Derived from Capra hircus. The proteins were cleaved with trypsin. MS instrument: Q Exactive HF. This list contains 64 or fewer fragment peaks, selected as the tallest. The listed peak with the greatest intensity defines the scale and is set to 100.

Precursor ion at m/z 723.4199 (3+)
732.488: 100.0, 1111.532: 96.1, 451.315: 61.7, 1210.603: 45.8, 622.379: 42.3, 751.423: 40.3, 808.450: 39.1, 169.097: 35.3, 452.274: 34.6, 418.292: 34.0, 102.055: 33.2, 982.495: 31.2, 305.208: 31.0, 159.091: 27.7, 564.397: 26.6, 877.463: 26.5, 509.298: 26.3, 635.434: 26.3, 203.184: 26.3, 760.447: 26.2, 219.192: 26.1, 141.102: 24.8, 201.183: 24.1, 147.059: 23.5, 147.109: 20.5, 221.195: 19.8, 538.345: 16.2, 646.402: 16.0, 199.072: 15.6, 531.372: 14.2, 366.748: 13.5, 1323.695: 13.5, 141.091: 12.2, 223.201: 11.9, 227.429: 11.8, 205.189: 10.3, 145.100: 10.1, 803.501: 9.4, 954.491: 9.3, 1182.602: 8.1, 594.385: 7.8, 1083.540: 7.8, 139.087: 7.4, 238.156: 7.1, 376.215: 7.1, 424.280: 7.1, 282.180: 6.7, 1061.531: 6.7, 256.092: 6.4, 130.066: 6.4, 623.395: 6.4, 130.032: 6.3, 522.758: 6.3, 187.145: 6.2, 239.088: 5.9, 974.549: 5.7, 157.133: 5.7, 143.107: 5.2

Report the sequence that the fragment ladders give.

The neutral mass is 2167.238 Da for the 3+ precursor at m/z 723.4199.

For the y series, read from the C-terminus and start from water plus a proton (19.018):
y1 451.315: +432.297 = K(+304.21)
y2 564.397: +113.082 = L/I
y3 635.434: +71.037 = A
y4 732.488: +97.054 = P
From the last y ion up to MH+: 1435.76 = an unassigned stretch

For the b series, read from the N-terminus and start from a proton (1.007):
b1 452.274: +451.267 = F with the terminal +304.21
b2 509.298: +57.024 = G
b3 622.379: +113.081 = L/I
b4 751.423: +129.044 = E
b5 808.450: +57.027 = G
b? 982.495: +174.045 = maybe S + S
b? 1111.532: +129.037 = E
b? 1210.603: +99.071 = V
b? 1323.695: +113.092 = L/I

Across the two ladders, b 1323.695 to the complement of y 732.488: 113.07 = L/I

Result: [iTRAQ8plex]-FGLEG<gap 174.045>EVLLPALK[iTRAQ8plex], incomplete where a mass is shown. Each L may be isoleucine.

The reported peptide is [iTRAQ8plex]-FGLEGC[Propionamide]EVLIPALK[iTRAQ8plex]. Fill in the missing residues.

- C[Propionamide]: calculated 174.046, observed 174.045
Peptide mass: 2167.254 Da (calculated).

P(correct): 90%
Marked peaks: y(1) = 451.32, y(2) = 564.40, y(3) = 635.43, y(4) = 732.49, y(4)++ = 366.75, b(1) = 452.27, b(2) = 509.30, b(3) = 622.38, b(4) = 751.42, b(5) = 808.45, b(6) = 982.50, b(7) = 1111.53, b(8) = 1210.60, b(9) = 1323.70, a(1) = 424.28, a(3) = 594.39, a(6) = 954.49, a(7) = 1083.54, a(8) = 1182.60, internal-PA-CO = 141.10, internal-PA = 169.10, internal-IPA = 282.18, immonium E = 102.06, cleaved tag = 305.21